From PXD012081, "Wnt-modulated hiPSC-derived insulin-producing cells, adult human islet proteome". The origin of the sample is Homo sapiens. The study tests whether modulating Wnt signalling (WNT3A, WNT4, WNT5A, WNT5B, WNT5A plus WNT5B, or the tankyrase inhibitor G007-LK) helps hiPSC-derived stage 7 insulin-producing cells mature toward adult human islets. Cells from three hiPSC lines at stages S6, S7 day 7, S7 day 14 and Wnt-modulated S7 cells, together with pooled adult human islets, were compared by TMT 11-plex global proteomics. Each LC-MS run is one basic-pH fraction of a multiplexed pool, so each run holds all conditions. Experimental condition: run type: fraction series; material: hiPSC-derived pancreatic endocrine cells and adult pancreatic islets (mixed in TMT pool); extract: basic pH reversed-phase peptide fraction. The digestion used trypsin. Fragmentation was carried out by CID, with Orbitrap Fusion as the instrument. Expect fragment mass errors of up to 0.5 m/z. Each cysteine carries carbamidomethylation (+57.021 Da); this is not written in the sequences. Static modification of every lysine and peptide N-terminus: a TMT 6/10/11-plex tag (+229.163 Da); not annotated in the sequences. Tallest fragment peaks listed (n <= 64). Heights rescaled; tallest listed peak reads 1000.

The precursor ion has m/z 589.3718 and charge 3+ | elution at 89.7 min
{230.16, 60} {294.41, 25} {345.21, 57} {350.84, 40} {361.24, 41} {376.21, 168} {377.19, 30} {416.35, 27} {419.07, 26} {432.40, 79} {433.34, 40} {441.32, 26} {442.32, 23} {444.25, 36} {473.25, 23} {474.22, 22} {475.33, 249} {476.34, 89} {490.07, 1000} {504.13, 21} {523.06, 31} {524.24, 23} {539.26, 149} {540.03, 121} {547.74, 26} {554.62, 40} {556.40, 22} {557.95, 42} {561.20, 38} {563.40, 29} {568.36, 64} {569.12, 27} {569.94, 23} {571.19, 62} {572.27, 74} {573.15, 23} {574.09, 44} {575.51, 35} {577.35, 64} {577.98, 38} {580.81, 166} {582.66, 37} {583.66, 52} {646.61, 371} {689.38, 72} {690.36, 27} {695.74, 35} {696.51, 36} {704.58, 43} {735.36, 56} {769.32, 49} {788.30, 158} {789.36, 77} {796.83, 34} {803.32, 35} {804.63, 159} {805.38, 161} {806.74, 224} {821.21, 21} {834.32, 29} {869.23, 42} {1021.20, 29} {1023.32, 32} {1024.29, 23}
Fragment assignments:
* 345.21 = y4^2+
* 376.21 = y1
* 377.19 = y1 13C
* 475.33 = y2
* 476.34 = y2 13C
* 490.07 = b4^2+
* 539.26 = b5^2+
* 572.27 = y3-H2O
* 573.15 = y3-H2O 13C
* 646.61 = b7^2+
* 689.38 = y4
* 690.36 = y4 13C
* 788.30 = y5
* 789.36 = y5 13C
Sequence: KLYDVVDVK
Confidence: secure
PTMs: only the fixed ones
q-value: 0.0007
Protein match: Ganglioside-induced differentiation-associated protein 2 (GDAP2, Q9NXN4)
Location: 408-416
Taxon: Homo sapiens